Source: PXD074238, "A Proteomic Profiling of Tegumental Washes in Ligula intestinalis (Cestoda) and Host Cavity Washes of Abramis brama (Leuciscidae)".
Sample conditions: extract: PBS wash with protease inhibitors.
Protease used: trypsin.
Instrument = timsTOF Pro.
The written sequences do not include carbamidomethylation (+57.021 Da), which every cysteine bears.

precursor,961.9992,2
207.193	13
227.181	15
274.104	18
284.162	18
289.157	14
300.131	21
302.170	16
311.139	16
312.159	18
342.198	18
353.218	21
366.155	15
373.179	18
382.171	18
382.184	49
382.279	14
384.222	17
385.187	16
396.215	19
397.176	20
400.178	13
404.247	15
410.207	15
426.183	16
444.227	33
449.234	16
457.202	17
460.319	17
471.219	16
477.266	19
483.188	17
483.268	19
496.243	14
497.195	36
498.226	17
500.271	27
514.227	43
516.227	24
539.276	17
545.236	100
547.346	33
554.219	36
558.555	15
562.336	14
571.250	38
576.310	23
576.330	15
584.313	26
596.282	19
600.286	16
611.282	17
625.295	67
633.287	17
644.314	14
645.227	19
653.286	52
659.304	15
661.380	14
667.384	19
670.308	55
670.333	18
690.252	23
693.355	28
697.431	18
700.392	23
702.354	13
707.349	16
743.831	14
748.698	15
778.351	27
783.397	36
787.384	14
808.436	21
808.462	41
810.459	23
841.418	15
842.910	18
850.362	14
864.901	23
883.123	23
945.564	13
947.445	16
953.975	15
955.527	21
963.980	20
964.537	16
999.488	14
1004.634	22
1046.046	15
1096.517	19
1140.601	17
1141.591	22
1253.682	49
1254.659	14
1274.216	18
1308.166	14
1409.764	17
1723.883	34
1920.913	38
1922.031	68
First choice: GAAANEGVLANFFNSLLSK - 99%
Calculated monoisotopic mass: 1921.9898 Da; Intensity explained: 24%; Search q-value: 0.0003; Residues whose order the peaks leave open: G1-A3, A4-N5, A10-N11, L16-K19
Labelled peaks: 460.319 = y4, 547.346 = y5, 661.380 = y6, 808.462 = y7, 955.527 = y8, 1140.601 = y10, 1253.682 = y11, 1409.764 = y13, 1723.883 = y16, 385.187 = b5, 514.227 = b6, 571.250 = b7, 670.308 = b8, 783.397 = b9, 497.195 = b6-NH3, 554.219 = b7-NH3, 653.286 = b8-NH3